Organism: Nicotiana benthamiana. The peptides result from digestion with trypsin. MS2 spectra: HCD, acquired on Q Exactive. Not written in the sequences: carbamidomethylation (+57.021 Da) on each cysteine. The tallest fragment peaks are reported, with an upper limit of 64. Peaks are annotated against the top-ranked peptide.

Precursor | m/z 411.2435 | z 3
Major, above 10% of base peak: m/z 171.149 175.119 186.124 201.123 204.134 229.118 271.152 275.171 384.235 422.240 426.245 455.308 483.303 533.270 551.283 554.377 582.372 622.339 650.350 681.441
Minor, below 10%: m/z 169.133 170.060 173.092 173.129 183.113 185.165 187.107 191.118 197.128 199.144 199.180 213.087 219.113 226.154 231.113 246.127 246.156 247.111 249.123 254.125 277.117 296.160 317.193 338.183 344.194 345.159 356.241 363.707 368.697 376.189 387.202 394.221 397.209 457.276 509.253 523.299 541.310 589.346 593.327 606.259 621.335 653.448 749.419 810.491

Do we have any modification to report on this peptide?
Nope.

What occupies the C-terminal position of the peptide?
K = lysine.

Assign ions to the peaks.
204.134: y2+ +GK, 275.171: y3+ +A, 422.240: y4+ +F, 551.283: y5+ +E, 650.350: y6+ +V, 749.419: y7+ +V, 271.152: b2+ +NR, 384.235: b3+ +L, 483.303: b4+ +V, 582.372: b5+ +V, 681.441: b6+ +V, 186.124: y2-H2O+, 187.107: y2-NH3+, 533.270: y5-H2O+, 254.125: b2-NH3+, 356.241: a3+, 455.308: a4+, 554.377: a5+, 653.448: a6+, 171.149: VV-CO internal, 191.118: FA-CO internal, 199.144: VV internal, 201.123: VE-CO internal, 219.113: FA internal, 229.118: VE internal, 249.123: EF-CO internal, 277.117: EF internal, 376.189: VEF internal

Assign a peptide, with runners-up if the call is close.
1. NRLVVVEFAGK: 99%

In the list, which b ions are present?
b2, b3, b4, b5 and b6.